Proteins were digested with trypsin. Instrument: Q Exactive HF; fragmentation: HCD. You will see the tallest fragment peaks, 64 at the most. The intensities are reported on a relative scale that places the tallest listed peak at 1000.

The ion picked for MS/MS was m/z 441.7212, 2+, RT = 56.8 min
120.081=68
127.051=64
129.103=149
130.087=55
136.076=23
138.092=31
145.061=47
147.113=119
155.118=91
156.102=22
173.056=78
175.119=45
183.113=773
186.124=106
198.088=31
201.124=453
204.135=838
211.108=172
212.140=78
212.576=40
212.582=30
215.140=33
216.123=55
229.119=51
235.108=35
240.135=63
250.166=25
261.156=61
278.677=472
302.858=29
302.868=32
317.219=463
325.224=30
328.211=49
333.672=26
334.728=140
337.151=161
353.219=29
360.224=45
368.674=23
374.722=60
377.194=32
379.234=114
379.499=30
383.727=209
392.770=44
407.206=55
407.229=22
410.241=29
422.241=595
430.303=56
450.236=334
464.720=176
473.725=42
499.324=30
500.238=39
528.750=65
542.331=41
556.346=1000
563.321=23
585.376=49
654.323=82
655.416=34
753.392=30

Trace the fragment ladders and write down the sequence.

For the precursor at m/z 441.7212 in charge state 2+, the neutral mass is 881.428 Da.

Stepping through the y ions from the C-terminus, beginning from water plus a proton (19.018):
y1 147.113: +128.095 = K
y2 204.135: +57.022 = G
y3 317.219: +113.084 = L/I
y4 430.303: +113.084 = L/I
y 654.323: +224.020 = an unassigned stretch
y 753.392: +99.069 = V
Last y -> MH+ (whole peptide): 129.04 = E

What the steps support is EV<gap 224.020>LLGK; they leave the rest open. Each L may be isoleucine.

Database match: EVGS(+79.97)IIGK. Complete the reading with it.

The gap of 224.020 is GS(+79.97), calculated 224.020.
Calculated mass 881.426 Da; observed 881.428 Da.

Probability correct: 99%
Ion assignments: y1 +K 147.113, y2 +G 204.135, y3 +I 317.219, y4 +I 430.303, y6 +GS(+79.97) 654.323, y7 +V 753.392, b2 +EV 229.119, y1-H2O 129.103, y1-NH3 130.087, y2-H2O 186.124, y5-H3PO4 499.324, y5-H3PO4 2+ 250.166, y6-H3PO4 556.346, y6-H3PO4 2+ 278.677, y7-H3PO4 655.416, y7-H3PO4 2+ 328.211, b2-H2O 211.108, a2 201.124